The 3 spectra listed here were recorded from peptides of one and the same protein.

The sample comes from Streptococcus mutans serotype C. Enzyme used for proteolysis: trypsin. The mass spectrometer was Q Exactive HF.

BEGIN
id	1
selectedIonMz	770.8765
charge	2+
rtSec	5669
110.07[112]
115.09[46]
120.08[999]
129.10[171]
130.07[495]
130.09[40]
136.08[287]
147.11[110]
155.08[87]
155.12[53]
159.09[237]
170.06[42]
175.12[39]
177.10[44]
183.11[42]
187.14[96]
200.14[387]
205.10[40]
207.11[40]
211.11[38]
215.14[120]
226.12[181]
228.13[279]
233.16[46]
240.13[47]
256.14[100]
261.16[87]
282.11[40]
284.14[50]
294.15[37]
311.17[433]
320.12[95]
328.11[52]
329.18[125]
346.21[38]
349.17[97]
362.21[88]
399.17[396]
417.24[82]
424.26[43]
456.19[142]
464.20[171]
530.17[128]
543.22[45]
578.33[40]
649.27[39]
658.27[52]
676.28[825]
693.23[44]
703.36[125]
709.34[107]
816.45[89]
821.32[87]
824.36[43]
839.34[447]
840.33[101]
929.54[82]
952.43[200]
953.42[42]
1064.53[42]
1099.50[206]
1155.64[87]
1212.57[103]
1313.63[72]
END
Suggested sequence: NLTLFLYPDDSDK
Certainty: very high
Ions assigned:
mz,ion
120.08,immonium F
129.10,y1-18
130.09,y1-17
136.08,immonium Y
147.11,y1
187.14,int LT-28
200.14,a2
211.11,b2-17
215.14,int LT
228.13,b2
233.16,int LF-28
261.16,int LF
311.17,b3-18
328.11,int PDD
329.18,b3
349.17,y3
362.21,int TLF
424.26,b4-18
464.20,y4
530.17,int PDDSD
658.27,y6-18
676.28,y6
821.32,y7-18
839.34,y7
952.43,y8
1099.50,y9
1212.57,y10
1313.63,y11

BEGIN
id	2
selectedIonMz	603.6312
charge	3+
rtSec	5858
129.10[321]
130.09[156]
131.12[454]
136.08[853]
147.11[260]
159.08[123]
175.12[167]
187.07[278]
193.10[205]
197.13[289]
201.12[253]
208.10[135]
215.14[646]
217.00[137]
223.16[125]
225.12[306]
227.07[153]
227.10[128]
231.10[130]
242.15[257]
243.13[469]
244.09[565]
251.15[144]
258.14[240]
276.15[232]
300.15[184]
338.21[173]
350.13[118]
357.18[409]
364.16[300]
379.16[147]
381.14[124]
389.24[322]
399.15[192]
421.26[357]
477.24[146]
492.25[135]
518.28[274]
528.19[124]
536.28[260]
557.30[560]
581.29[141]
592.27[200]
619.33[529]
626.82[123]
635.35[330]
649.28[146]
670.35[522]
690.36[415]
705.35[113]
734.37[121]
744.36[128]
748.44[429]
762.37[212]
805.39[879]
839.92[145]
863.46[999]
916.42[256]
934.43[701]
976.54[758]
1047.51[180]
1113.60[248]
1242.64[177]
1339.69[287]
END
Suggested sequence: ELIGEGYLEDATELEK
Certainty: very high
Ions assigned:
mz,ion
129.10,y1-18
130.09,y1-17
136.08,immonium Y
147.11,y1
215.14,a2
225.12,b2-18
243.13,b2
244.09,int GEG
258.14,y2-18
276.15,y2
300.15,int IGE
338.21,b3-18
350.13,int EGY
389.24,y3
518.28,y4
581.29,b6-18
619.33,y5
690.36,y6
734.37,a7
744.36,b7-18
762.37,b7
805.39,y7
916.42,y8-18
934.43,y8
1047.51,y9
Another precursor seems to contribute: LQDIPEHIDIVDVFR [z=3] - y1 175.12, b2 242.15, b3 357.18, y3 421.26, y4 536.28, y5 635.35, y6 748.44, y7 863.46, y8 976.54, y9 1113.60, y10 1242.64, y11 1339.69

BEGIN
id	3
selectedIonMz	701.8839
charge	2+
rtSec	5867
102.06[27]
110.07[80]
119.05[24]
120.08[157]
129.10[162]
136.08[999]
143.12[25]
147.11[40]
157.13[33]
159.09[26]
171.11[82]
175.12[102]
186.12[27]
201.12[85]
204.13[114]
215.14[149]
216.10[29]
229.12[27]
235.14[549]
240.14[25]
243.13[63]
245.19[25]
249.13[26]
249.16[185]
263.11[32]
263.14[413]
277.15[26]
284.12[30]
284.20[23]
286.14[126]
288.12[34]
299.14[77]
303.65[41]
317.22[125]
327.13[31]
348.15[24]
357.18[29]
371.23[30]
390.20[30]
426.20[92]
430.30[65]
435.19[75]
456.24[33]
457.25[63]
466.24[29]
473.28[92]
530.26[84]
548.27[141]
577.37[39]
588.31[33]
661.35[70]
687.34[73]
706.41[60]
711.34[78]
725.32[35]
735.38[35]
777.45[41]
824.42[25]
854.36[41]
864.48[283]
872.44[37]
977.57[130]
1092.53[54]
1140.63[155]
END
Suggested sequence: VYYISAEFLIGK
Certainty: very high
Ions assigned:
mz,ion
102.06,immonium E
120.08,immonium F
129.10,y1-18
136.08,immonium Y
143.12,int IG-28
147.11,y1
171.11,int IG
186.12,y2-18
201.12,int IS
204.13,y2
235.14,a2
249.16,int YI-28
263.14,b2
277.15,int YI
284.20,int LIG
288.12,int SAE
299.14,int YY-28
317.22,y3
327.13,int YY
348.15,int AEF
390.20,int EFL
426.20,b3
430.30,y4
435.19,int SAEF
577.37,y5
706.41,y6
777.45,y7
864.48,y8
977.57,y9
1140.63,y10

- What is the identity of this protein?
  Alpha-1,4 glucan phosphorylase (glgP, A0AAX1K2T9).

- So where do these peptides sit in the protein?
  VYYISAEFLIGK (52-63), NLTLFLYPDDSDK (222-234), ELIGEGYLEDATELEK (434-449).

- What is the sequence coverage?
  41 of the 758 residues, or 5%.